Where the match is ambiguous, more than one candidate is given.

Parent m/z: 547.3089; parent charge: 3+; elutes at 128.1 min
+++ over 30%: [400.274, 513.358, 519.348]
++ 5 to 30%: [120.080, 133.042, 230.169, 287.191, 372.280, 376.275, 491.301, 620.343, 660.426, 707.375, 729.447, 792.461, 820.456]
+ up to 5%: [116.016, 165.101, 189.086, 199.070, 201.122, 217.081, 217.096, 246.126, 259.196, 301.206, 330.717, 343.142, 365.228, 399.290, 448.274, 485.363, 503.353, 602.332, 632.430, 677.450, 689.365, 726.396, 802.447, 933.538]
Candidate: (+229.16)-AVLFC(+57.02)LSEDK(+229.16)
Certainty: very high
Modifications: a TMT 6/10/11-plex tag on the N-terminus, carbamidomethylation on C5 and a TMT 6/10/11-plex tag on K10 | Chemical formula: C68[13C]8H124N14[15N]2O21S | Monoisotopic mass: 1638.9057 Da | Matched intensity: 77% | Backbone bonds with an ion: 9 of 9 | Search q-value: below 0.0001 | Organism: Felis catus
Annotated peaks: 120.080 is Imm-F, 133.042 is Imm-C(cam), 189.086 is int SE-28, 199.070 is int SE-18, 201.122 is int LS, 217.081 is int SE, 230.169 is whole tag, 301.206 is b1, 372.280 is a2, 376.275 is y1, 400.274 is b2, 485.363 is a3, 491.301 is y2, 513.358 is b3, 602.332 is y3-18, 620.343 is y3, 632.430 is a4, 660.426 is b4, 689.365 is y4-18, 707.375 is y4, 792.461 is a5, 802.447 is b5-18, 820.456 is b5, 933.538 is b6

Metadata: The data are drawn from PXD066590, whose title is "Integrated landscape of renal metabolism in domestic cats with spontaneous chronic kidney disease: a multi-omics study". The biological material was derived from Felis catus. The proteins had been digested by trypsin. The data come from Orbitrap Fusion Lumos.